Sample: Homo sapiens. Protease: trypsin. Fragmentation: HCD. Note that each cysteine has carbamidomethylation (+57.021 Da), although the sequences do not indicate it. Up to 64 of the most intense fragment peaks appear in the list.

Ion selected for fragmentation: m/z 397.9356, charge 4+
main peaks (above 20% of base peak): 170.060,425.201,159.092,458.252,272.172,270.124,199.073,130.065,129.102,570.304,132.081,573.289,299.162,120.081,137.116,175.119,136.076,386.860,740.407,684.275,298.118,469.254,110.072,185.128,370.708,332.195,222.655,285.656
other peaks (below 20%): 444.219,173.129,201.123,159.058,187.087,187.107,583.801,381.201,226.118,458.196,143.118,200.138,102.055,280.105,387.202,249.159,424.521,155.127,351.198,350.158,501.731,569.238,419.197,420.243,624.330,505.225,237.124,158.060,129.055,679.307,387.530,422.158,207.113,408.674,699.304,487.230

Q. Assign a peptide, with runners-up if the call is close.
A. EWDRDADKDWPR (confidence 99%)

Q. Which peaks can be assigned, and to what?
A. a1 at 102.055; imm W at 159.092; y1 at 175.119; y2 at 272.172; b2-H2O at 298.118; y9 3+ at 386.860; y10 3+ at 425.201; y7 2+ at 444.219; internal-DRDA at 458.196; y3 at 458.252; y11 3+ at 487.230; y8 2+ at 501.731; b4-H2O at 569.238; b5-H2O at 684.275; b11-NH3 2+ at 699.304

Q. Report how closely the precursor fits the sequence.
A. The calculated value is m/z 397.9339, and the resulting error is +4.2 ppm.

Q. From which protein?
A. Zinc finger CCCH domain-containing protein 13 (ZC3H13, Q5T200), residues 1322 to 1333.